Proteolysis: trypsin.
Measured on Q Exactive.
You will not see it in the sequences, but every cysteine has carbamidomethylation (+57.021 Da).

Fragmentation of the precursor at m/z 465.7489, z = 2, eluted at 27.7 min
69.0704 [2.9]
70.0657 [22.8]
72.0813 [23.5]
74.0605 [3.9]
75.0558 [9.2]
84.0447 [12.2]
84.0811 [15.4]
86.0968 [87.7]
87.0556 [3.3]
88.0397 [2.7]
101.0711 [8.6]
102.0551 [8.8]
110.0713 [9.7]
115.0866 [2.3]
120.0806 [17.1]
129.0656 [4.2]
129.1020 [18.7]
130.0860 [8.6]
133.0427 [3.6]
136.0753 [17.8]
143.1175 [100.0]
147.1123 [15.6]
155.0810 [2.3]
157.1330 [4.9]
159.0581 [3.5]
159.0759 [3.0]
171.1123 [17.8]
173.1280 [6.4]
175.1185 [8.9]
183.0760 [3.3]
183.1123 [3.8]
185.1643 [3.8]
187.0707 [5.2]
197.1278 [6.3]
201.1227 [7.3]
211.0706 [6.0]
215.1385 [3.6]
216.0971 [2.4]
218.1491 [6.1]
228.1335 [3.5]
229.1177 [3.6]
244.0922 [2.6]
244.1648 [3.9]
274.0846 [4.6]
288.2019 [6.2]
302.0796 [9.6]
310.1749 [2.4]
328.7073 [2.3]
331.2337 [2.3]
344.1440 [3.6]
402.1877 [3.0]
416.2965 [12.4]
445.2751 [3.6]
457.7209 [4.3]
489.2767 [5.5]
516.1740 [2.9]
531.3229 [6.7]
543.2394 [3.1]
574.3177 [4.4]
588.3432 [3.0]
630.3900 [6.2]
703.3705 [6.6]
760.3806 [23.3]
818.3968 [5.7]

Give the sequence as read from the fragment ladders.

Neutral mass 929.483 Da (precursor m/z 465.7489, 2+).

In the y series, reading runs from the C-terminus and begins at water plus a proton (19.018):
y1 147.1123: +128.0945 = K
y2 218.1491: +71.0368 = A
y3 331.2337: +113.0846 = L/I
y4 445.2751: +114.0414 = N
y5 574.3177: +129.0426 = E
y? 760.3806: +186.0629 = tentatively W, or A + D, or E + G, order unknown
Remaining mass between the last y ion and MH+: 170.11 = tentatively A + V, or G + L/I, order unknown

b ions, from the N-terminus, starting at a proton (1.007):
b2 171.1123: +170.1050 = tentatively A + V, or G + L/I, order unknown
b3 228.1335: +57.0212 = G

Between the cleavages of b 228.1335 and y 574.3177, by the precursor mass: 129.05 = E

Combined: [170.1050]GEENLAK. These steps give only the mass of each gap. Read L as L or I.

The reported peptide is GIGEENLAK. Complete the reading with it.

- GI: calculated 170.106, observed 170.1050
Total: 929.482 Da calculated, 929.483 Da from the precursor.

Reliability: 99%
Peaks accounted for:
84.0447 immonium E-H2O
84.0811 immonium K-NH3
86.0968 immonium L/I
87.0556 immonium N
102.0551 immonium E
129.1020 y1-H2O
130.0860 y1-NH3
143.1175 a2
147.1123 y1
159.0759 internal-GE-CO
171.1123 b2
187.0707 internal-GE
201.1227 y2-NH3
216.0971 internal-EN-CO
218.1491 y2
228.1335 b3
244.0922 internal-EN
331.2337 y3
445.2751 y4
574.3177 y5
760.3806 y7
Further peaks fit a co-eluting peptide: IDDVVNTR, 2+, precursor 466.25. Ions: y1 175.1185, b2 229.1177, b3 344.1440, y4 489.2767, y5 588.3432, y6 703.3705, y7 818.3968